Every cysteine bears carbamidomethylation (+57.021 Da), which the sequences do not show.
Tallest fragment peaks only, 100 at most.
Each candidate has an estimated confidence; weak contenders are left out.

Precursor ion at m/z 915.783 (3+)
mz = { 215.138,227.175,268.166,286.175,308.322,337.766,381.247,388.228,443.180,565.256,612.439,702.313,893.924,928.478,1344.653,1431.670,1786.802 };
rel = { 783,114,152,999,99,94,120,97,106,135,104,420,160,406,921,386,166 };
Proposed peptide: TLALLAFDNPEESPFGDLLHMMQR
Confidence: 90%
PTMs: none; Elemental formula: C122H189N31O37S2; Calculated monoisotopic mass: 2744.3302 Da; Intensity explained: 90%; Bond coverage: 8 of 23; Species: Felis catus
Peak identities:
mz,ion
565.256,y4
702.313,y5
928.478,y7
1344.653,y11
1431.670,y12
1786.802,y15
893.924,y15^2+
215.138,b2
286.175,b3
268.166,b3-H2O
381.247,b4-H2O
227.175,internal-LL

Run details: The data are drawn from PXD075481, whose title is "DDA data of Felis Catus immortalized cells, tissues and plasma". organism=Felis catus. Conditions of this sample: material: brain tissue; health: healthy. Digestion enzyme: trypsin. Instrument: Q Exactive HF, HCD.